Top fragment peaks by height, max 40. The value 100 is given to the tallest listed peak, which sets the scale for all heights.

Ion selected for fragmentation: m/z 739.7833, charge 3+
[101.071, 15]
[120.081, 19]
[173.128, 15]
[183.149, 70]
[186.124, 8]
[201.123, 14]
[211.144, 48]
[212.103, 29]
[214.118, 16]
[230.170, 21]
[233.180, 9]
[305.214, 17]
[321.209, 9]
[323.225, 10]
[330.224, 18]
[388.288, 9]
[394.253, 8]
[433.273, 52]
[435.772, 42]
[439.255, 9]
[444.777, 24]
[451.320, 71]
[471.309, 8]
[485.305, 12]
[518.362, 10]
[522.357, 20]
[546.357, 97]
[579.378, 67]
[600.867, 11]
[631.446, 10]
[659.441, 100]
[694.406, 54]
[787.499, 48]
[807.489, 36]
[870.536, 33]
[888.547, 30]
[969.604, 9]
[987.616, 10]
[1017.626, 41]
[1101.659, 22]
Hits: {"[+304.2071]-QLLQTVNVPIIDGAK[+304.2071]": "99%"}
Mods: a TMTpro tag on the N-terminus and a TMTpro tag on K15; Calculated mass: 2216.3389 Da; Precursor mass error: -4.9 ppm; Bond coverage: 13 of 14; From protein: A-kinase anchor protein 12 (AKAP12, Q02952); Organism: Homo sapiens; Precursor neutral mass: 2216.328 Da
Explained peaks: 451.320 = y1, 522.357 = y2, 579.378 = y3, 694.406 = y4, 807.489 = y5, 1017.626 = y7, 433.273 = b1, 546.357 = b2, 659.441 = b3, 787.499 = b4, 888.547 = b5, 987.616 = b6, 1101.659 = b7, 870.536 = b5-H2O, 969.604 = b6-H2O, 518.362 = a2, 631.446 = a3, 173.128 = internal TV-CO, 183.149 = internal PI-CO, 186.124 = internal VN-CO, 201.123 = internal TV, 211.144 = internal PI, 214.118 = internal VN, 439.255 = internal PIID, 101.071 = Q immonium, 305.214 = intact tag

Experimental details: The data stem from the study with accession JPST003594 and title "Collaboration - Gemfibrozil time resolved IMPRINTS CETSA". The sample originates from Homo sapiens. Recorded for this sample: strain: PC3; fraction: 18. Cleaved with trypsin. Spectra from Q Exactive, fragmentation method HCD.